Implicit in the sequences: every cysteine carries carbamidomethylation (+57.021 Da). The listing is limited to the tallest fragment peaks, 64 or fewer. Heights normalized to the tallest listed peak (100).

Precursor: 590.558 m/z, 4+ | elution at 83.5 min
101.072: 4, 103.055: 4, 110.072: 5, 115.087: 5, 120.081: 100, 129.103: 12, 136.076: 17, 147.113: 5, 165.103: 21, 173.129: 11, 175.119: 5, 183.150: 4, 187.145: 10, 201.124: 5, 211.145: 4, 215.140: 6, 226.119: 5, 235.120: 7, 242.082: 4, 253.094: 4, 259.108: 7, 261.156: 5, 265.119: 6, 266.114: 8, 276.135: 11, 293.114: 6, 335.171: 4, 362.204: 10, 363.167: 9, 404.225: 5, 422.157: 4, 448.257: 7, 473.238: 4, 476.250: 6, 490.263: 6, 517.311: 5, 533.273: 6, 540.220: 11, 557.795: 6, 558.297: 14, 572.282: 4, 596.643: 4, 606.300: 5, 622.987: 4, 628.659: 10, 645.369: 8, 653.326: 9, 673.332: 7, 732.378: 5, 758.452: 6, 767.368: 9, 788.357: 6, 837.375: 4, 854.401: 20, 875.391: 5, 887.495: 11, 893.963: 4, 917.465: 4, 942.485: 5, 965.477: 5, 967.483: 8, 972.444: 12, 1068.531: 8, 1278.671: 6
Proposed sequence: FQSLPHENKPLTLSNYQTNK (0.99)
Elemental formula: C105H163N29O33 | Explained intensity: 63% | Bonds covered: 14 of 19 | From protein: Cystatin-B (CSTB, P04080) | Species: Homo sapiens | Observed mass: 2358.203 Da
Marked peaks: 101.072 is Imm-Q, 110.072 is Imm-H, 120.081 is Imm-F, 129.103 is y1-H2O, 136.076 is Imm-Y, 147.113 is y1, 173.129 is int(SL-CO), 183.150 is int(LP-CO), 187.145 is int(LT-CO), 201.124 is int(SL), 211.145 is int(LP), 215.140 is int(LT), 235.120 is int(PH), 259.108 is b2-NH3, 261.156 is y2, 276.135 is b2, 335.171 is a3, 362.204 is y3, 363.167 is b3, 448.257 is a4, 473.238 is y4-NH3, 476.250 is b4, 490.263 is y4, 606.300 is int(PHENK), 628.659 is y16³⁺, 653.326 is y5, 767.368 is y6, 837.375 is y7-NH3, 854.401 is y7, 893.963 is y15²⁺, 942.485 is y16²⁺, 967.483 is y8, 1068.531 is y9, 1278.671 is y11

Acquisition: Taxonomy: Homo sapiens. Sample details: material: stimulated saliva; extract: LysC and trypsin digest; method: nano-LC C18 reversed phase, Q Exactive HF, top12 DDA HCD. Fragmentation | HCD.